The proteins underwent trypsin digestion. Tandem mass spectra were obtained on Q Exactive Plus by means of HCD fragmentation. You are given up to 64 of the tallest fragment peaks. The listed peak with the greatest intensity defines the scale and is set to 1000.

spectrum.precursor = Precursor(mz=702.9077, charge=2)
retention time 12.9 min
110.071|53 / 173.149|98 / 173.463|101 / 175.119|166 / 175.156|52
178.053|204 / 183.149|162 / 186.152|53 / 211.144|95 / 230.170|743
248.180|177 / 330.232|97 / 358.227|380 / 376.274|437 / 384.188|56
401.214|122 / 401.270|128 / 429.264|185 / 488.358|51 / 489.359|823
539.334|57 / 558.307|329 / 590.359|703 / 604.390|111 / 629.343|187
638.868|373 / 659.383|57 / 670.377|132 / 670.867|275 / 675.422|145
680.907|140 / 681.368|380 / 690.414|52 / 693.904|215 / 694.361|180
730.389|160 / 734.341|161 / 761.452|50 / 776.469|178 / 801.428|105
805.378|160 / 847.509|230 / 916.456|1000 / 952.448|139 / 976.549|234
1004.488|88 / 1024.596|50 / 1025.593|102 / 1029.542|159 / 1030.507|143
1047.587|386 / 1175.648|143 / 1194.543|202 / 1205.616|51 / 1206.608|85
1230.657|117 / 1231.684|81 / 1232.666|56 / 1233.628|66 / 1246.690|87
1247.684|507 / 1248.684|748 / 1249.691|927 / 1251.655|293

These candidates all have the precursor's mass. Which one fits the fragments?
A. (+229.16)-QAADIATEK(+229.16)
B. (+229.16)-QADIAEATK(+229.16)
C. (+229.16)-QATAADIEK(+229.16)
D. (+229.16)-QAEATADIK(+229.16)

Option D. Number of matched b and y ions: 6 for A, 6 for B, 6 for C and 16 for D.

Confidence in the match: 0.99
Interpreted peaks: 916.46 b7, 489.36 y2, 230.17 whole tag, 376.27 y1, 1047.59 y8, 358.23 b1, 558.31 b3, 976.55 y7, 847.51 y6, 693.90 parent-H2O^2, 629.34 b4, 429.26 b2, 776.47 y5, 730.39 b5, 1029.54 b8, 675.42 y4, 401.27 a2, 604.39 y3, 801.43 b6, 330.23 a1